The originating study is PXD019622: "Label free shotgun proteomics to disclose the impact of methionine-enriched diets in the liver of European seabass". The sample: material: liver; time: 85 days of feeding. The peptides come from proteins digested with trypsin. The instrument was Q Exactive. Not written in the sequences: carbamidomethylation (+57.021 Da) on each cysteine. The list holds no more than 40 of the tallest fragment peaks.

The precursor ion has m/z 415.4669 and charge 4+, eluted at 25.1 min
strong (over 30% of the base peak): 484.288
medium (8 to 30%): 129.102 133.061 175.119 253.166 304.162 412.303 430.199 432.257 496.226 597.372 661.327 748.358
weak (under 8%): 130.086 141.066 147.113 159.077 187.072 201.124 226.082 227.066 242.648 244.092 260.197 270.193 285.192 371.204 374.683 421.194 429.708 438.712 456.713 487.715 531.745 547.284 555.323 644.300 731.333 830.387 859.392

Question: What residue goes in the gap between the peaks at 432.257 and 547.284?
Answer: For a gap of 115.027, the match is aspartate (D), with residue mass 115.027.

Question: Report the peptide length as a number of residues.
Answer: It contains 14 residues.

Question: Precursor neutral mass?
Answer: 1657.838 Da, i.e. (m/z − 1.00728) × 4.

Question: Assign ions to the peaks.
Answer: y1 175.119, y2 304.162, y3 432.257, y4 547.284, y5 661.327, y6 748.358, y6(2+) 374.683, y7(2+) 438.712, y8(2+) 496.226, y9(2+) 531.745, b2 270.193, b4 484.288, b4(2+) 242.648, b5 597.372, y5-NH3 644.300, y6-NH3 731.333, y7-NH3 859.392, y7-H2O(2+) 429.708, y7-NH3(2+) 430.199, y8-NH3(2+) 487.715, b2-NH3 253.166, internal-AD-CO 159.077, internal-AD 187.072, internal-DQ 244.092, internal-RVD 371.204

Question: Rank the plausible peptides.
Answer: IRVDIADQSNDKER
Estimated confidence: very high

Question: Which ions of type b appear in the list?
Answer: b2, b4 and b5.

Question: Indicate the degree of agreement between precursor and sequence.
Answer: We calculate m/z 415.4669, so the error is +0.1 ppm.

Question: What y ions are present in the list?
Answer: y1, y2, y3, y4, y5, y6, y7, y8 and y9.

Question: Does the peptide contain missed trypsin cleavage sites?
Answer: Missed cleavages: 2; C-terminal to R2 and K12.